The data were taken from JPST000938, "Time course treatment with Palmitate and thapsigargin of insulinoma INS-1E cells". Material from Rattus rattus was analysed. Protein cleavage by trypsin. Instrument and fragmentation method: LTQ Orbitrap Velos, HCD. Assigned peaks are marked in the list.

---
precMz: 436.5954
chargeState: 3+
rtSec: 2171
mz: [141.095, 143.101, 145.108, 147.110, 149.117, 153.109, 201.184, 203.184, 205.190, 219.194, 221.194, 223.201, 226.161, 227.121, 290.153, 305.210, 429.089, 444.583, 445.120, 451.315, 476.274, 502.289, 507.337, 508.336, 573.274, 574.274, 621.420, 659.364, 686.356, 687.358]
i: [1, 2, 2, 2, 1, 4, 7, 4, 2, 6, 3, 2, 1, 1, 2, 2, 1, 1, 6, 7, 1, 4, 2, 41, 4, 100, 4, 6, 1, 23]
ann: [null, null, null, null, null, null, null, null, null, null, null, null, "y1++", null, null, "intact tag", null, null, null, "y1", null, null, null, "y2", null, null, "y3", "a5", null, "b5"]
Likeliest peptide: [Acetyl]-FNIRNIGK[iTRAQ8plex]
Certainty: strong, 90%
Modifications: acetylation on the N-terminus and an iTRAQ 8-plex tag on K8; Theoretical neutral mass: 1306.7664 Da; Precursor error: -1.6 ppm; Intensity explained: 34%; Cleavages seen: 3 of 7; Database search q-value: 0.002; Stretches of unproven order: F1-N5